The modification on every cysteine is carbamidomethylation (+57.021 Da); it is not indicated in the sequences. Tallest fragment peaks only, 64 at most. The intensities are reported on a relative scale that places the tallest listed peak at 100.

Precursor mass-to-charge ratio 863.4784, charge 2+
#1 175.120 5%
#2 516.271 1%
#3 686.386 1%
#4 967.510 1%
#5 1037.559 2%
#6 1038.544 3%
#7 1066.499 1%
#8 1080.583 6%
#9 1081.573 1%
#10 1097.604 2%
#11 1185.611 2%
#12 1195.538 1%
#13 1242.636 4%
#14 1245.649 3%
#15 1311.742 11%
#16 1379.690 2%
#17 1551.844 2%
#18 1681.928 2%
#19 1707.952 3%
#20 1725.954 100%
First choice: SVIDTIPTGRPVSVER
Estimated confidence: good
PTMs: none | Molecular formula: C74H128N22O25 | Intensity explained: 83% | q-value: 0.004 | From protein: D-glycero-alpha-D-manno-heptose 1-phosphate guanylyltransferase (hddC1, A0ABY3Z569) | Position in protein: 184-199 | Precursor neutral mass: 1724.942 Da
Peak identities:
y1 175.12
b5 516.27
y6 686.39
y10-17 1080.58
y10 1097.60
y12 1311.74
b15 1551.84
p 1725.95

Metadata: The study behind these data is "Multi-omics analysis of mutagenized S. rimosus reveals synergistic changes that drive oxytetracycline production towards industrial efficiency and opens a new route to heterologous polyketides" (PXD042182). Sample origin: Streptomyces rimosus subsp. rimosus. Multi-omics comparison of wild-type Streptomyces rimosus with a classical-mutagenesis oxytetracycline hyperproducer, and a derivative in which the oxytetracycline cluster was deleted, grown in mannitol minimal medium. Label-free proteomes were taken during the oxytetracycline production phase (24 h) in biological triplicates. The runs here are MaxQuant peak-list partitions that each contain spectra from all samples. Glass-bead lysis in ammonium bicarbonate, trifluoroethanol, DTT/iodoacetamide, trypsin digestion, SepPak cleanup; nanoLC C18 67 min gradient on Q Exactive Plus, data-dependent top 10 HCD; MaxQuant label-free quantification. Conditions of this sample: material: cells. Proteolysis: trypsin. Fragment peaks have been charge-reduced to 1+ wherever their charge could be determined.